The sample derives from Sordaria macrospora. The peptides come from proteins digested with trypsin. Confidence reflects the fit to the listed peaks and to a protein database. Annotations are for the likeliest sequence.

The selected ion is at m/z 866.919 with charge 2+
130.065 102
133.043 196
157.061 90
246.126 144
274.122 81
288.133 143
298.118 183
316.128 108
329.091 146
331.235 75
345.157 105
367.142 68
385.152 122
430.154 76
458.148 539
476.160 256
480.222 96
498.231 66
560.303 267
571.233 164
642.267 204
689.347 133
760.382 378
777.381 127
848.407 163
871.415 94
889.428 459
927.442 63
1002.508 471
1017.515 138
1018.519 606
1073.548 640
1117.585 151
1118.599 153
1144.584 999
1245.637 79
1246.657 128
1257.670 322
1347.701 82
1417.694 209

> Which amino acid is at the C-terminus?
It is lysine (K).

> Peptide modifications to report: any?
Yes. On the peptide: carbamidomethylation on C3.

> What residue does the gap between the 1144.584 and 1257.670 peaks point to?
The match is leucine or isoleucine (L/I): gap 113.086, residue mass 113.084.

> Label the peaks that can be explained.
331.235: y3, 560.303: y6, 689.347: y7, 760.382: y8, 889.428: y9, 1002.508: y10, 1073.548: y11, 1144.584: y12, 1257.670: y13, 1417.694: y14, 316.128: b2, 476.160: b3, 871.415: y9-H2O, 298.118: b2-H2O, 458.148: b3-H2O, 571.233: b4-H2O, 642.267: b5-H2O, 288.133: a2, 246.126: C(cam)I-CO internal, 274.122: C(cam)I internal, 345.157: C(cam)IA internal, 133.043: immonium C(cam)

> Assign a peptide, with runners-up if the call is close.
EWC(cam)IAALEAEGGDLAK [firm]

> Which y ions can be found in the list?
y3, y6, y7, y8, y9, y10, y11, y12, y13 and y14.